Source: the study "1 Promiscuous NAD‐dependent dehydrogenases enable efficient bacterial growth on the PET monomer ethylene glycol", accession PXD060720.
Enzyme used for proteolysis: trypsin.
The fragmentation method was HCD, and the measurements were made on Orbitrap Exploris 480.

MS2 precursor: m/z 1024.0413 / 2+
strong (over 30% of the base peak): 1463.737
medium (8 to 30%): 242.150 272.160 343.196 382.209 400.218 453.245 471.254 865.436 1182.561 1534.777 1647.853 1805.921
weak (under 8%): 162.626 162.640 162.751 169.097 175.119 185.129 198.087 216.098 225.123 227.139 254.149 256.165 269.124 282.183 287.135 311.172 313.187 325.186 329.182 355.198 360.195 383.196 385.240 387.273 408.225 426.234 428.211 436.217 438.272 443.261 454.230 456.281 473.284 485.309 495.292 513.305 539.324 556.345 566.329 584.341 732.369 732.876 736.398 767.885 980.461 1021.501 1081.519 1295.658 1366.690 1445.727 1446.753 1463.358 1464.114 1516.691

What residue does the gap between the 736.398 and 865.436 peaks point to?
That is a gap of 129.038, so it matches glutamate (E) (residue mass 129.043).

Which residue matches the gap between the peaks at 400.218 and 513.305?
Observed 113.087, residue mass 113.084, matched to leucine or isoleucine (L/I).

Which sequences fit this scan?
IQSALAPALTTDEAYDLVR (confidence 0.99)

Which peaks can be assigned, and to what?
internal AP at 169.10; y1 at 175.12; internal AL at 185.13; internal QS-H2O at 198.09; internal QS at 216.10; b2-NH3 at 225.12; b2 at 242.15; internal SAL-H2O at 254.15; internal ALA at 256.17; internal QSA-H2O at 269.12; internal SAL at 272.16; internal LAP at 282.18; internal QSA at 287.14; b3-H2O at 311.17; b3 at 329.18; internal SALA at 343.20; b4-H2O at 382.21; b4-NH3 at 383.20; y3 at 387.27; b4 at 400.22; a5 at 485.31; b5-H2O at 495.29; b5 at 513.31; a6 at 556.35; b6-H2O at 566.33; b6 at 584.34; y13++ at 732.37; y13++ M+1 at 732.88; y6 at 736.40; y14++ at 767.89; y7 at 865.44; y8 at 980.46; y9 at 1081.52; y10 at 1182.56; y11 at 1295.66; y12 at 1366.69; y13-H2O at 1445.73; y13 at 1463.74; y14 at 1534.78; y15 at 1647.85; y17 at 1805.92

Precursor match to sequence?
m/z (calc) = 1024.0389; error = +2.3 ppm.

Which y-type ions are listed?
y1, y3, y6, y7, y8, y9, y10, y11, y12, y13, y14, y15 and y17.

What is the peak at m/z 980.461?
The peak at m/z 980.461 is assigned to y8, which represents the last 8 residues (DEAYDLVR), charge 1+.